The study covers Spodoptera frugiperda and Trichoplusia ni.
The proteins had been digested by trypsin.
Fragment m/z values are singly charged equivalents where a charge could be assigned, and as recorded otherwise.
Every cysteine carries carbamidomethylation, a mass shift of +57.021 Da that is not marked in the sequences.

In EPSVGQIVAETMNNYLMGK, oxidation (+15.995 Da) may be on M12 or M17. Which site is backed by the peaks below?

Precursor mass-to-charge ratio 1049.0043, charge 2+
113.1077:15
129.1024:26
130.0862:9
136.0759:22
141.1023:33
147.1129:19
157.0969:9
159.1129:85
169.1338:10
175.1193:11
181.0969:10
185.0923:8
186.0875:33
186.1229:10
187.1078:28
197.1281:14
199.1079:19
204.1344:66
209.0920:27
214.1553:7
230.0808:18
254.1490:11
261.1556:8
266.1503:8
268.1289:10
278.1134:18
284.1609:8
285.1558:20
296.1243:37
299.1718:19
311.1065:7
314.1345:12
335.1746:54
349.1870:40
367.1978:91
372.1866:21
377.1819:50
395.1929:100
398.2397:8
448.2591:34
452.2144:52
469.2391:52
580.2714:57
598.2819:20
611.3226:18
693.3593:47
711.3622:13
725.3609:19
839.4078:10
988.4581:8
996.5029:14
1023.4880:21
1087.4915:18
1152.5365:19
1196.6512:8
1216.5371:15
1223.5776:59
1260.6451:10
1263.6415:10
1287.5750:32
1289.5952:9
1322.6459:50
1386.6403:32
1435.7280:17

The modification lies on M12, hence EPSVGQIVAETM[Oxidation]NNYLMGK. The ions y3 at 335.1746, y4 at 448.2591 and y6 at 725.3609 fit M12 and not M17.

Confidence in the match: very strong
Peak identities:
129.1024  y1-H2O
130.0862  y1-NH3
136.0759  Y immonium
147.1129  y1
157.0969  int. VG
185.0923  int. PS
186.0875  int. GQ
186.1229  y2-H2O
187.1078  y2-NH3
199.1079  a2
204.1344  y2
209.0920  b2-H2O
266.1503  int. PSV-H2O
278.1134  int. NY
284.1609  int. PSV
285.1558  int. VGQ
296.1243  b3-H2O
299.1718  int. GQI
314.1345  b3
335.1746  y3
372.1866  int. SVGQ
395.1929  b4-H2O
398.2397  int. VGQI
448.2591  y4
452.2144  b5-H2O
469.2391  int. PSVGQ
580.2714  b6-H2O
598.2819  b6
611.3226  y5
693.3593  b7-H2O
711.3622  b7
725.3609  y6
839.4078  y7
1023.4880  y9-CH4SO
1087.4915  y9
1152.5365  y10-CH4SO
1216.5371  y10
1223.5776  y11-CH4SO
1287.5750  y11
1322.6459  y12-CH4SO
1386.6403  y12
1435.7280  y13-CH4SO